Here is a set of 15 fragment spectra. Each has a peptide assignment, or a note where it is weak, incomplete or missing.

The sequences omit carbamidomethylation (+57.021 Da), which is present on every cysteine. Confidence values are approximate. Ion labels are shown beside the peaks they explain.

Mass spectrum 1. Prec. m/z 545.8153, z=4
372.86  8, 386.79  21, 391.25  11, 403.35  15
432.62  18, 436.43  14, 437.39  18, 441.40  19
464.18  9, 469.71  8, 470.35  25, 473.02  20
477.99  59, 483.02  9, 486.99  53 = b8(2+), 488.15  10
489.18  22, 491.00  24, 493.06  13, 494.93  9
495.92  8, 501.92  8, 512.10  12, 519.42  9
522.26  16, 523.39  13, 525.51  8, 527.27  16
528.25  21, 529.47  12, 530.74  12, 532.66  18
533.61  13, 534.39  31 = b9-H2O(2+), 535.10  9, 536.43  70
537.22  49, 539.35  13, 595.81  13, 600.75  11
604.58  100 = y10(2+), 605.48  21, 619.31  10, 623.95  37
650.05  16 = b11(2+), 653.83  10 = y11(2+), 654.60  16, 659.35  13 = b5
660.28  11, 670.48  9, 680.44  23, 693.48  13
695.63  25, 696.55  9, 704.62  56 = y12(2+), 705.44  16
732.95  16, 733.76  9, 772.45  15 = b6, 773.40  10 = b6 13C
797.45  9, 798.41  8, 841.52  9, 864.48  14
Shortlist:
1. LREPYITVLNVQQVHTLR selected as M+1 | 40%
Neutral mass: 2179.232 Da (M+1 peak)

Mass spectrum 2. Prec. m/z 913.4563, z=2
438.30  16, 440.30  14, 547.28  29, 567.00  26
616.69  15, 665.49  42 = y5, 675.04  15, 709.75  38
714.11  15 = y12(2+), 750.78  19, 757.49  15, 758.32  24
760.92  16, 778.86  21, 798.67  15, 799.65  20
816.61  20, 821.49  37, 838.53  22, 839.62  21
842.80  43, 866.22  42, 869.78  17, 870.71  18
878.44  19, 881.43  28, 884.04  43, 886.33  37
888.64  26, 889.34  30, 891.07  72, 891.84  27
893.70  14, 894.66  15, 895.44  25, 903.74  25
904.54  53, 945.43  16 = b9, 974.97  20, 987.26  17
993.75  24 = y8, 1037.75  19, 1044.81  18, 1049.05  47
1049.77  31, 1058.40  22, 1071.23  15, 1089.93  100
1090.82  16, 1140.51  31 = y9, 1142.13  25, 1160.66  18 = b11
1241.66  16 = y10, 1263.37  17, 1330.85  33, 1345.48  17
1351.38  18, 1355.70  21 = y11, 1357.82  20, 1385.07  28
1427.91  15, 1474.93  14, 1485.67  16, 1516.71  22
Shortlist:
1. APTEANTFLSKPEEYK selected as M+1 | 99%
Elemental formula: C82H125N19O28
Neutral mass: 1824.898 Da (M+1 peak)
Order not fixed by the main ion series: A1-E4, S10-K11, P12-K16

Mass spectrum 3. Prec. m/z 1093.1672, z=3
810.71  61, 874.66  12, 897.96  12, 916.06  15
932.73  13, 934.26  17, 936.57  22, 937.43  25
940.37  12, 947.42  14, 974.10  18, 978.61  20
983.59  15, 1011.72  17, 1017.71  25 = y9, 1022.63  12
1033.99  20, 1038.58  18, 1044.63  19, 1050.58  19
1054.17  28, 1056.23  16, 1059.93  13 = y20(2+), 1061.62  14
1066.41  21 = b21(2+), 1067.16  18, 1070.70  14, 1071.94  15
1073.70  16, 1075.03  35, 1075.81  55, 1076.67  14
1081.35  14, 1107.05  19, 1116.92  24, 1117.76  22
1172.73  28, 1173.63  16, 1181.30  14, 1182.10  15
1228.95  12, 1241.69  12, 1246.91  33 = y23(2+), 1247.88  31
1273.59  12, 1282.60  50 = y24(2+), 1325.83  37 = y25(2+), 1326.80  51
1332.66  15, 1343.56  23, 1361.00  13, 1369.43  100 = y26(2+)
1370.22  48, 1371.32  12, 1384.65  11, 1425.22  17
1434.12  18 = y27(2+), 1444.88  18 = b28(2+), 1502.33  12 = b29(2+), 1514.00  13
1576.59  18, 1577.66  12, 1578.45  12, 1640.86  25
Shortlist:
1. EPIAESSAMQDQ[+0.9840]EGATAVSVEEAKDVVDDQK | 40%
2. EPIAESSAMQ[+0.9840]DQEGATAVSVEEAKDVVDDQK | 20%
3. EPIAESSAMQDQEGATAVSVEEAKDVVDDQ[+0.9840]K | 15%
The doubt is over which residue is modified.
Neutral mass: 3276.480 Da

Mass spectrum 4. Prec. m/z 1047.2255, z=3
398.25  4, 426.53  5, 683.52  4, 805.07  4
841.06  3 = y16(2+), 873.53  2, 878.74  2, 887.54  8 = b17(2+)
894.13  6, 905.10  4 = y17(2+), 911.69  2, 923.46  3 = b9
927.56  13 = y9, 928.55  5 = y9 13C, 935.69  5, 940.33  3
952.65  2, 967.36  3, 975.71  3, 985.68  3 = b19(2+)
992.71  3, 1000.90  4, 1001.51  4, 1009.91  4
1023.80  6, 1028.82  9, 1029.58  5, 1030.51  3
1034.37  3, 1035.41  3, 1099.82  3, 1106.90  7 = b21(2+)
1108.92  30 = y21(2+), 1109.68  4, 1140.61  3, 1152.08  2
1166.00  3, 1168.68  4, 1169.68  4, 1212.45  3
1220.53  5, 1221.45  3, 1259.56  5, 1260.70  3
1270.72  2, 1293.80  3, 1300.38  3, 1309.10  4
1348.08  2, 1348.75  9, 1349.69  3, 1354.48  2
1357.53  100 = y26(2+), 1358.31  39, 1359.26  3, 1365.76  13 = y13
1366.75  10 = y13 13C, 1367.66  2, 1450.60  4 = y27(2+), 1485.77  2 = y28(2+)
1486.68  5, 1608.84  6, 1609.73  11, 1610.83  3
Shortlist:
1. APAWPVSVDGPRPQTTIPVEIPQGPSTVNK selected as M+1 | 90%
Elemental formula: C141H224N38O43
Neutral mass: 3138.655 Da (M+1 peak)
Order not fixed by the main ion series: A1-P2, P5-D9, G10-P13, T15-I17, P18-V19, E20-I21, P22-K30

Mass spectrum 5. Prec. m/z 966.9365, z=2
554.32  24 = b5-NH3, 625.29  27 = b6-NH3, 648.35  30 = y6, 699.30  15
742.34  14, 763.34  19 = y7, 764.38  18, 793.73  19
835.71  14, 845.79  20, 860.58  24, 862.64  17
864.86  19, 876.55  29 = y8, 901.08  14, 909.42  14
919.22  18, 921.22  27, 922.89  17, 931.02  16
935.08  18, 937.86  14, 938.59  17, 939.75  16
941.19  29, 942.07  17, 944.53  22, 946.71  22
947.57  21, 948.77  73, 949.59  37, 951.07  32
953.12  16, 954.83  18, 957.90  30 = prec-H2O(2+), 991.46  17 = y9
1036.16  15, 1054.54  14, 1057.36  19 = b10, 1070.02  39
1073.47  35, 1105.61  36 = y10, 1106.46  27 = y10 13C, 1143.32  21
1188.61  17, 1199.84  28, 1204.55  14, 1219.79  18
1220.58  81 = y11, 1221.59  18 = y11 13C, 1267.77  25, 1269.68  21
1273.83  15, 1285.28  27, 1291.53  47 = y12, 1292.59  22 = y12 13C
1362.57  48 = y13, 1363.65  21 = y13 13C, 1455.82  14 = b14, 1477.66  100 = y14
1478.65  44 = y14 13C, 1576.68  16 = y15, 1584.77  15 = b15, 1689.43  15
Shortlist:
1. QDLVDAADNDLN[+0.9840]GLEDSK | 99%
Elemental formula: C78H125N21O36
Neutral mass: 1931.858 Da
Order not fixed by the main ion series: Q1-L3, G13-L14, D16-K18

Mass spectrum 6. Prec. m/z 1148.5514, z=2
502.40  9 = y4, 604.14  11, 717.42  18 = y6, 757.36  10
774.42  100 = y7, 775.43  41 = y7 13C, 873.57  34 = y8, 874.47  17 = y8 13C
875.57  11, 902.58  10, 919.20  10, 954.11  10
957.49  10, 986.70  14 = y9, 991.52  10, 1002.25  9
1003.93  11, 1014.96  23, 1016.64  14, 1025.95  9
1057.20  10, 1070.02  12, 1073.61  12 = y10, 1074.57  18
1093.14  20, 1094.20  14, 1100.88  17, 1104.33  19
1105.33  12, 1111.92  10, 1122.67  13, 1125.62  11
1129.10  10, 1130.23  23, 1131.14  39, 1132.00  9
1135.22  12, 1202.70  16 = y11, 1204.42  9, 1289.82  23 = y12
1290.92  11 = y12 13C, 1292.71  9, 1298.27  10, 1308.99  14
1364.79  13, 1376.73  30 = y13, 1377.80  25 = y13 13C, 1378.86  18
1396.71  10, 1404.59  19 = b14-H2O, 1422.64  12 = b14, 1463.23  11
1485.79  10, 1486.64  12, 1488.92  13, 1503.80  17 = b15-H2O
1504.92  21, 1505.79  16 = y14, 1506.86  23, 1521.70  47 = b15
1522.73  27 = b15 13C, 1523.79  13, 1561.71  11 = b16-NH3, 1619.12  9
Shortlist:
1. ASSSSEQLESSESLVGNTLVDR selected as M+1 | 99%
Elemental formula: C92H155N27O41
Neutral mass: 2295.088 Da (M+1 peak)
Order not fixed by the main ion series: A1-L8, N17-T18, L19-R22

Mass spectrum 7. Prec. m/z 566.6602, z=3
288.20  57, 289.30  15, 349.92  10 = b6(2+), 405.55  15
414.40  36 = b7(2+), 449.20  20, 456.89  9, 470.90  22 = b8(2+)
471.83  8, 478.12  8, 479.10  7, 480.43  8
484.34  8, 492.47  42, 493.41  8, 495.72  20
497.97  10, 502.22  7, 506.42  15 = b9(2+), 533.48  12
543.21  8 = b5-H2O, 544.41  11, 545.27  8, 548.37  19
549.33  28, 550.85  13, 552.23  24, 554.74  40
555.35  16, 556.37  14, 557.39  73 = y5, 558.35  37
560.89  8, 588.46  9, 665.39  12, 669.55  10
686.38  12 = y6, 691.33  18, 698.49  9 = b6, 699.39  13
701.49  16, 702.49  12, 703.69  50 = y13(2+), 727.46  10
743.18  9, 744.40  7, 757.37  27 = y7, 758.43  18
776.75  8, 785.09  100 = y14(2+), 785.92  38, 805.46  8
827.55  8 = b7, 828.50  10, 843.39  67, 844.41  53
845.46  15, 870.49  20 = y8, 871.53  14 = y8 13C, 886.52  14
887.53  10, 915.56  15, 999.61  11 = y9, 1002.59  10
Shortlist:
1. KYGIVHELAEPVTLK selected as M+1 | 99%
Elemental formula: C79H129N19O22
Neutral mass: 1696.959 Da (M+1 peak)
Order not fixed by the main ion series: G3-H6, P11-K15

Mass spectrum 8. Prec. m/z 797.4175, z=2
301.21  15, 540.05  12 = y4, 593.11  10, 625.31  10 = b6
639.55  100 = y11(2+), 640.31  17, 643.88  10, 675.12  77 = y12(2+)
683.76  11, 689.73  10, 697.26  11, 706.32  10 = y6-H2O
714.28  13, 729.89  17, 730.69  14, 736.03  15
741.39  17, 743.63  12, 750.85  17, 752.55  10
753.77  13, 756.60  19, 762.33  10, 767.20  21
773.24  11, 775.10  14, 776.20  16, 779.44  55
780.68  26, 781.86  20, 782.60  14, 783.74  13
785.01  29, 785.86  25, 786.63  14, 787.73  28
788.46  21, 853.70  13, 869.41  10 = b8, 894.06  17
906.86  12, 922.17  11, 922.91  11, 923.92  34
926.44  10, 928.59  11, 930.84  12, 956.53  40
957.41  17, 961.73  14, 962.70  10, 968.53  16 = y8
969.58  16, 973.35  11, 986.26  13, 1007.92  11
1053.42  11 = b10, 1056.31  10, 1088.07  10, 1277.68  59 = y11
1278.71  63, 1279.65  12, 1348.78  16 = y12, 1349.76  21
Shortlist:
1. MIAPLVDELAETYK selected as M+1 | 65%
Neutral mass: 1592.820 Da (M+1 peak)

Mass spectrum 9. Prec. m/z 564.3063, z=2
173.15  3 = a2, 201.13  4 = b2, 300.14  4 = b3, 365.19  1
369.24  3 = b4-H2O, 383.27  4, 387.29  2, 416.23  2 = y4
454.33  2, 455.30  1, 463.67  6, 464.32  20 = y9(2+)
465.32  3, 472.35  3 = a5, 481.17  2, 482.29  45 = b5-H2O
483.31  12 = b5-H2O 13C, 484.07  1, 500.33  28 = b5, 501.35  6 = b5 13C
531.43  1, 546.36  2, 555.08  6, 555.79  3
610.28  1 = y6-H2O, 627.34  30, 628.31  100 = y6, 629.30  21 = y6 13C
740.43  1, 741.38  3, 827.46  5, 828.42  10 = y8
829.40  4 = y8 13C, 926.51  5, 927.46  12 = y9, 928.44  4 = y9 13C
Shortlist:
1. TVVSIPN[+0.9840]GPSR | 98%
Elemental formula: C48H82N14O17
Neutral mass: 1126.598 Da
Order not fixed by the main ion series: T1-V2, S4-I5, P6-N7, G8-R11

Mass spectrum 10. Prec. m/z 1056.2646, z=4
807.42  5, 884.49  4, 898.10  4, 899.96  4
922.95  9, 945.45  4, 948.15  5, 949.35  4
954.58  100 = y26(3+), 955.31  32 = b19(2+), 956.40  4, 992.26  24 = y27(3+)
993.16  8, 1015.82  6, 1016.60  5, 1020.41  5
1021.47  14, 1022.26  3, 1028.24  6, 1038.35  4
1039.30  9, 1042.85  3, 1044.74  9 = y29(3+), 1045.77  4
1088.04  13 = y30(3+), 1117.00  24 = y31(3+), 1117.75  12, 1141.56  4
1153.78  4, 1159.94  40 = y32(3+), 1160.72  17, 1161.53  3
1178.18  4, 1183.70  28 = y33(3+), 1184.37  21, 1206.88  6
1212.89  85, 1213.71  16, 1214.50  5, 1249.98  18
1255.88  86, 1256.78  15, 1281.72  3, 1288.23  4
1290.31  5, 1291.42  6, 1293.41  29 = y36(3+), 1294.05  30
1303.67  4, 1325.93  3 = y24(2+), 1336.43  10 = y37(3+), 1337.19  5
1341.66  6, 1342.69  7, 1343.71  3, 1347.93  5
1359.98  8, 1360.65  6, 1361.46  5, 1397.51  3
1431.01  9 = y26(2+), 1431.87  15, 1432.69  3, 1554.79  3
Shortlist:
1. AAAELESAESEASIPLHSDNIWNISVVEDHEPVSSVSTAK selected as M+3 | 75%
Neutral mass: 4221.029 Da (M+3 peak)

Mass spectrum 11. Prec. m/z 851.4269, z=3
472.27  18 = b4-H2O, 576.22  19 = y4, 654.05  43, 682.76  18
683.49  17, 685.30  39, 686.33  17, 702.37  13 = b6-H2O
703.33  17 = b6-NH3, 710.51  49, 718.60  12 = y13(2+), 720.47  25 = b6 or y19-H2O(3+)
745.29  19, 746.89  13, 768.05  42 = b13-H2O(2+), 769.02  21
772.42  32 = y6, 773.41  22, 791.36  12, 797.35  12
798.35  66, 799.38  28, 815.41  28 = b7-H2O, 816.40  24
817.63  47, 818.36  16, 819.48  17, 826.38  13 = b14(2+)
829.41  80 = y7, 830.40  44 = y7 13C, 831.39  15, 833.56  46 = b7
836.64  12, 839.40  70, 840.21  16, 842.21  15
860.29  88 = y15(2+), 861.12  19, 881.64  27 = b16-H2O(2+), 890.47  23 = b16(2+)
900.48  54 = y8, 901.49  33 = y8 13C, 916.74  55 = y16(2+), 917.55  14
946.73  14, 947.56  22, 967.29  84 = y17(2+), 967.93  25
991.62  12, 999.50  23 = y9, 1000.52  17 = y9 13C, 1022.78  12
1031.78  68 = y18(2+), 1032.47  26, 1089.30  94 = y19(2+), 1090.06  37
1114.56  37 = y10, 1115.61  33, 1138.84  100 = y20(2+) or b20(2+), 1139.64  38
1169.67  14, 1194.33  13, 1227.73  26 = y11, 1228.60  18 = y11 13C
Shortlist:
1. QFVDETIPWAHLDVAGPVWNEK selected as M+1 | 99%
Elemental formula: C119H171N29O34
Neutral mass: 2551.259 Da (M+1 peak)
Order not fixed by the main ion series: Q1-V3, P8-W9, A10-H11, P17-V18, W19-K22

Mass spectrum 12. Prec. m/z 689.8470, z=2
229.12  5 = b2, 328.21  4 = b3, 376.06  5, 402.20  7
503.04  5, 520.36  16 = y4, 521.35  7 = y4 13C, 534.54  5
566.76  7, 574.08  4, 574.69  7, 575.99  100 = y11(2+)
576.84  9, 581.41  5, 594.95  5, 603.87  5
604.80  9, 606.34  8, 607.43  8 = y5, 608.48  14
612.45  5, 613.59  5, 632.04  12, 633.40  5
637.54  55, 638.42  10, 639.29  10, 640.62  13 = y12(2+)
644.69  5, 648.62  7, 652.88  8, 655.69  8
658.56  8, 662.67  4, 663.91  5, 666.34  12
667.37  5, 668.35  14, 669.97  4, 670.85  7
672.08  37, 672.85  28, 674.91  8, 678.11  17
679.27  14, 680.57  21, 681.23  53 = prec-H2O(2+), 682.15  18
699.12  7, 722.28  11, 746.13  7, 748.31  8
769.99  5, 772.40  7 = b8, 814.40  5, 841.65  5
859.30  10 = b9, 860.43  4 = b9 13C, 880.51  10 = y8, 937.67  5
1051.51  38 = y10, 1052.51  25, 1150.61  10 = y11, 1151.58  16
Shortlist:
1. VEVNGSN[+0.9840]ASPLYK | 75%
2. VEVN[+0.9840]GSNASPLYK | 15%
The doubt is over which residue is modified.
Neutral mass: 1377.679 Da

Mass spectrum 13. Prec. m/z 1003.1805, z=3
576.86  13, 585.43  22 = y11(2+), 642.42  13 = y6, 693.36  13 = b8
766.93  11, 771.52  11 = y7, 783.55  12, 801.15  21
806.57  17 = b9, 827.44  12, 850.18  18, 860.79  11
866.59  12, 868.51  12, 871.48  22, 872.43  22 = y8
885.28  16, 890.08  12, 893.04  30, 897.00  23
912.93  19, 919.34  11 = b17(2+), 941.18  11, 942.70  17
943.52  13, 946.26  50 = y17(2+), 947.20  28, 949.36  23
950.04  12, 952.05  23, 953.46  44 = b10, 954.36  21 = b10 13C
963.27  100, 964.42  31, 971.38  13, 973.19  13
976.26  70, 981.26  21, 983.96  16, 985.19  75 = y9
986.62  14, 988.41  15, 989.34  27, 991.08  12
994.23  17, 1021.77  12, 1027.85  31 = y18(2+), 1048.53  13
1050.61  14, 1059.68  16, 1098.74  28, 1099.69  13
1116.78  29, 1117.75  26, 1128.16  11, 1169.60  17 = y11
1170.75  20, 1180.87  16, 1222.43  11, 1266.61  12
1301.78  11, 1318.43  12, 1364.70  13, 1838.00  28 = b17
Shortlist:
1. GLPPGDGVLFYPGQYFEPSLTEPVASLR selected as M+1 | 90%
Elemental formula: C141H208N32O41
Neutral mass: 3006.520 Da (M+1 peak)
Order not fixed by the main ion series: G1-V8, P12-E17, P18-S19, P23-R28

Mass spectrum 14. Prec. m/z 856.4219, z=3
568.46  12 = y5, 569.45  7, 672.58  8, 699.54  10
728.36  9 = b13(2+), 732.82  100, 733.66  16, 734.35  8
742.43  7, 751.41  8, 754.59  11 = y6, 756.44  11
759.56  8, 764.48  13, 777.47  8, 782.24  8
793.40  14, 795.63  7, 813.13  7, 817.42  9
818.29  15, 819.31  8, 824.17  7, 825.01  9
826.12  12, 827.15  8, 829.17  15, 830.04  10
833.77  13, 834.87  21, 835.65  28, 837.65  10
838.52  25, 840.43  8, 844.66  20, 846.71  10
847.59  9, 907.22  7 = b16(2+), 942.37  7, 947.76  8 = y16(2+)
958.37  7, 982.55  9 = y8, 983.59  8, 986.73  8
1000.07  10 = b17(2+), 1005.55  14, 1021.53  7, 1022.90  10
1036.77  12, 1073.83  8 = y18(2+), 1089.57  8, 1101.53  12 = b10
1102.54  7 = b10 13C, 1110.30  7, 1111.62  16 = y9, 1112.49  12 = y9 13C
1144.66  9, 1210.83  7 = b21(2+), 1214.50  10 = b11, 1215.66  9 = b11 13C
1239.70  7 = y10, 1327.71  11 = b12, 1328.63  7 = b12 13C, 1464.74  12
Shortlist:
1. DSM[+15.9949]AHDEIADIIKEDLWPNPLK selected as M+1 | 99%
Elemental formula: C113H176N28O38S
Neutral mass: 2566.244 Da (M+1 peak)
Order not fixed by the main ion series: D1-A4, H5-D6, E7-D10, D15-L16, P18-L21

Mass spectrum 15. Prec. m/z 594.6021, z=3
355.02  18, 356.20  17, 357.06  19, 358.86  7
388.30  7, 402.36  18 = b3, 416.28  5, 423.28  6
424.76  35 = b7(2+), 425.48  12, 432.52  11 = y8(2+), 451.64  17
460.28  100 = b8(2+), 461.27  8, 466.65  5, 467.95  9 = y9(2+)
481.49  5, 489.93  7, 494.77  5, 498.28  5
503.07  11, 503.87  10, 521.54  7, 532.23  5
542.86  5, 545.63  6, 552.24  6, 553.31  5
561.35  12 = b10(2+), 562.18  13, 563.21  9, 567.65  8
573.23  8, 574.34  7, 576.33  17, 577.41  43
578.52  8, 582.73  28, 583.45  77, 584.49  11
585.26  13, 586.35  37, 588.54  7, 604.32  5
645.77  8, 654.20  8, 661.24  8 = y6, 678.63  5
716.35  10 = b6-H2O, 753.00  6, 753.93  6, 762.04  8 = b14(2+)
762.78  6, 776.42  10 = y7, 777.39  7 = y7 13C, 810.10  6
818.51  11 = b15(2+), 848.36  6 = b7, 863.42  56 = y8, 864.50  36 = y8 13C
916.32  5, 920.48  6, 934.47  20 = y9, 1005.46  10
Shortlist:
1. RMNAM[+15.9949]NNASDNASELK | 75%
2. RM[+15.9949]NAMNNASDNASELK | 20%
The doubt is over which residue is modified.
Neutral mass: 1780.784 Da

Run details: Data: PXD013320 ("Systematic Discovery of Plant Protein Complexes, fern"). The sample derives from Ceratopteris richardii. Native protein complexes of fern (Ceratopteris richardii) frond extract were separated by size exclusion chromatography to profile co-fractionating proteins. Runs are consecutive fractions of a single separation, with no treatment comparison. Sample conditions: run type: fraction series; material: frond extract; extract: native extract, size exclusion chromatography. Digestion enzyme: trypsin. Data acquired on Orbitrap Fusion. Fragment m/z values are accurate only to about 0.5.